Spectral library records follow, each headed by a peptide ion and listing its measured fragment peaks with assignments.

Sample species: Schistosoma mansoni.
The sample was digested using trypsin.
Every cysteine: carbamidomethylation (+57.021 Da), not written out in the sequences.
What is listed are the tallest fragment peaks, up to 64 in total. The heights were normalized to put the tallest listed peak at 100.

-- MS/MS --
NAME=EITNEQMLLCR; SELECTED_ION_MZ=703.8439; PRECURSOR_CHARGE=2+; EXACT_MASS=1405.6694
101.071 | 8 imm Q
102.055 | 18 a1
110.072 | 23
120.081 | 24
129.066 | 13
129.102 | 30
130.086 | 8
136.076 | 19
143.118 | 7
170.118 | 5
175.119 | 59 y1
197.129 | 18
199.181 | 16
215.139 | 100 a2
216.098 | 30 internal-TN
225.124 | 7 b2-H2O
243.135 | 18 b2
244.092 | 5 internal-NE
288.333 | 5
318.123 | 8 y2-NH3
322.189 | 5
326.172 | 8 b3-H2O
335.150 | 40 y2
345.141 | 18 internal-TNE
352.601 | 5
375.154 | 5
377.182 | 8
389.396 | 5
394.668 | 8
394.722 | 12
394.763 | 13
394.798 | 13
394.825 | 16
413.201 | 5
441.200 | 6 b4-NH3
448.233 | 51 y3
474.486 | 8
494.702 | 5
502.315 | 5
504.811 | 5
530.311 | 12
531.327 | 6
547.338 | 7
548.323 | 7
552.919 | 5
561.319 | 62 y4
569.258 | 8 b5-H2O
579.259 | 6
587.272 | 8 b5
644.389 | 12
686.415 | 9
687.396 | 41
692.360 | 79 y5
706.792 | 8
802.407 | 8
803.396 | 22 y6-NH3
820.417 | 91 y6
895.884 | 7
949.456 | 50 y7
1040.317 | 8
1063.505 | 42 y8
1147.529 | 10 y9-NH3
1164.551 | 95 y9
1332.793 | 11
Reliability: 99%

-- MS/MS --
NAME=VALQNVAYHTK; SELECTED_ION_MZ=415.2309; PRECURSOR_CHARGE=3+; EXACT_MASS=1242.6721
86.093 | 100
87.055 | 4 imm N
110.071 | 25 imm H
120.081 | 98
129.102 | 30 y1-H2O
130.086 | 15 y1-NH3
131.118 | 4
136.076 | 22 imm Y
141.066 | 4
143.118 | 9 a2
147.113 | 21 y1
149.023 | 3
157.133 | 6
158.092 | 5
169.133 | 4
171.112 | 8 b2
173.128 | 6
175.119 | 20
177.102 | 4
183.113 | 4
187.144 | 4
197.128 | 4
199.180 | 31
200.140 | 4
201.123 | 12
203.102 | 5
204.134 | 19
205.097 | 3
217.107 | 7
219.148 | 3
227.175 | 5
228.134 | 5
233.164 | 4
235.144 | 4
239.114 | 4
242.149 | 5
244.165 | 3
262.150 | 10
275.171 | 10
288.202 | 5
294.181 | 6
301.129 | 6
365.219 | 4
367.206 | 4 y3-H2O
371.239 | 6
372.166 | 3
385.217 | 6 y3
419.167 | 4
422.239 | 28
436.273 | 3
474.224 | 3
480.246 | 4
508.300 | 4
516.315 | 3
535.323 | 7
548.283 | 4 y4
567.287 | 10
603.312 | 3
619.319 | 6 y5
620.304 | 19
631.341 | 4
684.301 | 9
718.371 | 8
730.350 | 4
Reliability: 99%